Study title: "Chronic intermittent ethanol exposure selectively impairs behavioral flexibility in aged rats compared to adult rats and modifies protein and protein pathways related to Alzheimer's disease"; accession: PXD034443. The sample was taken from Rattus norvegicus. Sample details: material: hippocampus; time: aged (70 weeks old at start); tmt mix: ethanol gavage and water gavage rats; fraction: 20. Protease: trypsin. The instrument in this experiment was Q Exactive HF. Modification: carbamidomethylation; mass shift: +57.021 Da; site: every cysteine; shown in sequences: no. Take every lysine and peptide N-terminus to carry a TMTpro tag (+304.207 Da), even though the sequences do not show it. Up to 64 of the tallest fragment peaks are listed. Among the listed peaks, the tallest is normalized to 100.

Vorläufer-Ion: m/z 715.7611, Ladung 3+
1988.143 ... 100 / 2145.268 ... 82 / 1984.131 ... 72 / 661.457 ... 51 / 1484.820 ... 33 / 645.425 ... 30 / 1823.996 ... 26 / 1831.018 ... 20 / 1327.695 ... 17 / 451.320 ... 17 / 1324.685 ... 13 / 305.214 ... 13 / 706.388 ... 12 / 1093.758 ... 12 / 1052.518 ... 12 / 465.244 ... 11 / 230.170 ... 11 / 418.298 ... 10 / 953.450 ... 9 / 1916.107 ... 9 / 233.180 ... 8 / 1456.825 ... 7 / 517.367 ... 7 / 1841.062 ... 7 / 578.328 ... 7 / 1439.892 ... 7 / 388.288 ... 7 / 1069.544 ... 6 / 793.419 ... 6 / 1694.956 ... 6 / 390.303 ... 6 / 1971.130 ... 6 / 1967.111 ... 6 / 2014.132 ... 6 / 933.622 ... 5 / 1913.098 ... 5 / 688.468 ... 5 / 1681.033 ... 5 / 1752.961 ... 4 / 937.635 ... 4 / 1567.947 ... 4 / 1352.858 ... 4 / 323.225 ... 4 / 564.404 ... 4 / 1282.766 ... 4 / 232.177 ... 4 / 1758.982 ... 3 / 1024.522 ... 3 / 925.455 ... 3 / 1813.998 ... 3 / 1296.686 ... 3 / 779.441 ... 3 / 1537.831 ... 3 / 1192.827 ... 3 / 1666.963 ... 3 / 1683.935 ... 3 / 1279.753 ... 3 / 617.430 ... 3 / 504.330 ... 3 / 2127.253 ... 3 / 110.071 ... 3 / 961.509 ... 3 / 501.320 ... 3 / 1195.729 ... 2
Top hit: CLQSCVKPLK (prob. 99%)
Elemental formula: C76[13C]21H168N18[15N]6O24S2; Calculated monoisotopic mass: 2144.2631 Da; Explained intensity: 42%; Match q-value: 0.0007; Source protein: Glutaminase kidney isoform, mitochondrial (Gls, P13264); Observed mass: 2144.261 Da
Assigned peaks:
tag ion	305.214
y1	451.320
b1	465.244
y2	564.404
b2	578.328
y3	661.457
b3	706.388
internal SCVK	779.441
b4	793.419
a5	925.455
b5	953.450
a6	1024.522
b6	1052.518
y4	1093.758
y5	1192.827
y6	1352.858
y7	1439.892
a7	1456.825
b7	1484.820
y8	1567.947
a9	1666.963
y9	1681.033
b9	1694.956
precursor	2145.268